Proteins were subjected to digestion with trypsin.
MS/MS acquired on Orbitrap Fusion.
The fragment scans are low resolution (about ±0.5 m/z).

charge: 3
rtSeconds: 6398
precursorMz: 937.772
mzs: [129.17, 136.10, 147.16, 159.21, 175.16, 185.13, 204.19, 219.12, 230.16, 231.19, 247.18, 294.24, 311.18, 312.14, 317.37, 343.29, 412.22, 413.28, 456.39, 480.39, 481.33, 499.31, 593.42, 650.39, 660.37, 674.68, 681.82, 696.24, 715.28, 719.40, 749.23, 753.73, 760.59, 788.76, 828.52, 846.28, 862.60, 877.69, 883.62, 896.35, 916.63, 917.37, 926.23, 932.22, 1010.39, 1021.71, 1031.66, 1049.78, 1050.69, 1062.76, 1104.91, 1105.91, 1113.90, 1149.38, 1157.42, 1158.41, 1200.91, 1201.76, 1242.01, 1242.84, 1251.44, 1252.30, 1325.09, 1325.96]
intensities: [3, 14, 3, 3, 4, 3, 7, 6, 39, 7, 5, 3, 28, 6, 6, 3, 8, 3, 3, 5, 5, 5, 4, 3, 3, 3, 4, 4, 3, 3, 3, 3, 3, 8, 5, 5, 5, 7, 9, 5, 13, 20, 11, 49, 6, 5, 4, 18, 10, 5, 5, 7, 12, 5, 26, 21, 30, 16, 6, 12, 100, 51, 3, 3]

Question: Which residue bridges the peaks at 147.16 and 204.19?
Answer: A residue mass of 57.02, that of glycine (G), matches the observed gap of 57.03.

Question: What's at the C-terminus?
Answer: The residue is lysine (K).

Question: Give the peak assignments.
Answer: 147.16 = y1 | 204.19 = y2 | 317.37 = y3 | 159.21 = y3(2+) | 480.39 = y4 | 593.42 = y5 | 1021.71 = y9 | 674.68 = y12(2+) | 788.76 = y14(2+) | 1049.78 = y18(2+) | 1113.90 = y19(2+) | 1157.42 = y20(2+) | 1200.91 = y21(2+) | 1251.44 = y22(2+) | 883.62 = y23(3+) | 311.18 = b2 | 412.22 = b3 | 499.31 = b4 | 129.17 = y1-18 | 760.59 = y7-17 | 481.33 = b4-18 | 696.24 = b6-18 | 932.22 = prec-18(3+) | 136.10 = imm Y | 413.28 = b3 isotope

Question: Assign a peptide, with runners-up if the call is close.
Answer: YM[Oxidation]TSSQYEDDVERAVDEAILYLGK
How sure: 0.99

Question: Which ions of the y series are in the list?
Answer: y1, y2, y3, y4, y5, y9, y12, y14, y18, y19, y20, y21, y22 and y23.